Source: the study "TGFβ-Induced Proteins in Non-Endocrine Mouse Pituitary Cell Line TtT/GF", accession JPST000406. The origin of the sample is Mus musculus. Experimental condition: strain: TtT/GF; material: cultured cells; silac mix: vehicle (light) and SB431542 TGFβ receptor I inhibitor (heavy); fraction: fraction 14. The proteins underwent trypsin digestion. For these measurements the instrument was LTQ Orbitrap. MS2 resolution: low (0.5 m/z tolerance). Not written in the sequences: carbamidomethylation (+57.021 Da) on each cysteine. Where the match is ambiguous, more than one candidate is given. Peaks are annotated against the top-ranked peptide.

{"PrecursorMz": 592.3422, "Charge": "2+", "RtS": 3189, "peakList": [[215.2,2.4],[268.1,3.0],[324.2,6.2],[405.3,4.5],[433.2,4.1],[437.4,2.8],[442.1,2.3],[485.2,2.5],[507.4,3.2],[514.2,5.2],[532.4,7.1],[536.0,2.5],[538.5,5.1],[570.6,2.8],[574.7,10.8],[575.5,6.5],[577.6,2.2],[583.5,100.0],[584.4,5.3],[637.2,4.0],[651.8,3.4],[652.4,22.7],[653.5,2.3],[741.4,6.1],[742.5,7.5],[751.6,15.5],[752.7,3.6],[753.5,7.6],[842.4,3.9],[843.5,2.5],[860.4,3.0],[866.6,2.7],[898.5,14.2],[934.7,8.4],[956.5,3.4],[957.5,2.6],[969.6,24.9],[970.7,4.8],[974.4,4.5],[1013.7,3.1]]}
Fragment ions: y3 +NGK(+6) (324.2), y4 +L (437.4), y5 +T (538.5), y6 +N (652.4), y7 +V (751.6), y8 +F (898.5), y9 +A (969.6), y10++ +T (536.0), b2 +LT (215.2), b4 +AF (433.2), b5 +V (532.4), b8 +NTL (860.4), b9 +N (974.4), b3-H2O (268.1), b5-H2O (514.2), b8-H2O (842.4), b9-H2O (956.5), b10-H2O (1013.7), a4 (405.3), prec-H2O++ (583.5), y6 13C (653.5), y7 13C (752.7), y9 13C (970.7)
Peptide call: LTAFVNTLNGK(+6)
Estimated probability: 99%
Also possible: nothing close
Chemical formula: C47[13C]6H88N14O16
Theoretical neutral mass: 1182.6704 Da
Precursor mass error: -0.5 ppm
Matched intensity: 76%
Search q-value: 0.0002
Species: Mus musculus
Neutral mass: 1182.670 Da
Stretches of unproven order: G10-K11